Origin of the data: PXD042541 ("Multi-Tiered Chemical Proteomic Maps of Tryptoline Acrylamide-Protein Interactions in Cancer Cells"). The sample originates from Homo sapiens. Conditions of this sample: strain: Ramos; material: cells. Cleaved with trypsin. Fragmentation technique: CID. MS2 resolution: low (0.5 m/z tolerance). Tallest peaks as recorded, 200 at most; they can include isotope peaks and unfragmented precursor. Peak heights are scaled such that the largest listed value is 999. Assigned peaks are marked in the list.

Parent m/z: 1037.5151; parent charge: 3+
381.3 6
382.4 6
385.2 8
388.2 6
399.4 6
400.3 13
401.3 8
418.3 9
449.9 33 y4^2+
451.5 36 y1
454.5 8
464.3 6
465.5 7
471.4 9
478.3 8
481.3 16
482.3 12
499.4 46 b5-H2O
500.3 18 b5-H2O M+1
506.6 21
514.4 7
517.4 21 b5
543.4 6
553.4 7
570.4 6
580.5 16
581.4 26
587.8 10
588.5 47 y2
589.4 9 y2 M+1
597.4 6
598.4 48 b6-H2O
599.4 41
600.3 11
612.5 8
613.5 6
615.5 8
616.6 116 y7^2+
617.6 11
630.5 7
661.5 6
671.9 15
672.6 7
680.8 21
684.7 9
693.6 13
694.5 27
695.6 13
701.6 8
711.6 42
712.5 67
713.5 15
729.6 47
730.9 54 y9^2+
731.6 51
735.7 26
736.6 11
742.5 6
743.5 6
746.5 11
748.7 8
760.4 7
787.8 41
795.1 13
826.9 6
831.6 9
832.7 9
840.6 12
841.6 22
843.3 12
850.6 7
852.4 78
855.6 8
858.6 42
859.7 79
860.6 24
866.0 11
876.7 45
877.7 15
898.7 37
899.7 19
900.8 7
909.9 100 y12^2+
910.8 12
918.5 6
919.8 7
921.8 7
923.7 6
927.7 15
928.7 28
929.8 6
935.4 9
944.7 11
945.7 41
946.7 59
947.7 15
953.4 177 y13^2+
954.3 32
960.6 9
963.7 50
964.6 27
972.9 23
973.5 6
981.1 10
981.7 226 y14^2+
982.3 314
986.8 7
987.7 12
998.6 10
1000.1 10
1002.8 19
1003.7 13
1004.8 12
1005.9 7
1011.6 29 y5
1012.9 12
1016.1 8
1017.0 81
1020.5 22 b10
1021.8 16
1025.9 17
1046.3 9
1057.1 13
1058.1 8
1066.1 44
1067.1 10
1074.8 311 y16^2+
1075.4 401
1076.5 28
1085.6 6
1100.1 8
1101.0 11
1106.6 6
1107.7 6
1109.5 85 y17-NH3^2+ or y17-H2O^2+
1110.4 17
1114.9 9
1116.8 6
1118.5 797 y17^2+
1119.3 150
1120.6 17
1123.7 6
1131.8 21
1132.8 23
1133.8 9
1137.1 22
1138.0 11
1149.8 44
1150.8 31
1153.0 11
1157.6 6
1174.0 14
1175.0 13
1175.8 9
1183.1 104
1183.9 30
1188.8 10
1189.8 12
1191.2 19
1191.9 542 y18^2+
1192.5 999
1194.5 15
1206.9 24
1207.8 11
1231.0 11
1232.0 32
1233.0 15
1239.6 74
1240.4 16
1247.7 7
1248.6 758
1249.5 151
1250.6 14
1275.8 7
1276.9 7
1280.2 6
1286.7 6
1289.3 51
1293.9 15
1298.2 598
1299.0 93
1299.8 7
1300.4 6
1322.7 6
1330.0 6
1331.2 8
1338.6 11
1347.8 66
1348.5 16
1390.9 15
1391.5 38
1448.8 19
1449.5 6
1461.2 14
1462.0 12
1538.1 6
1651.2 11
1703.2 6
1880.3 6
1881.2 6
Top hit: NTDSVVIFSGEGSDELTQGYIYFHK(tmtpro) (confident, 99%)
Modified residues: a TMTpro tag on K25
Monoisotopic mass: 3109.5205 Da
Error: +1.0 ppm
Bonds covered: 14 of 24
Protein match: Asparagine synthetase [glutamine-hydrolyzing] (ASNS, P08243)
Measured neutral mass: 3109.523 Da
Residues the ladder does not order: N1-V5, V6-I7, D14-L16, T17-Q18, G19-Y20, Y22-F23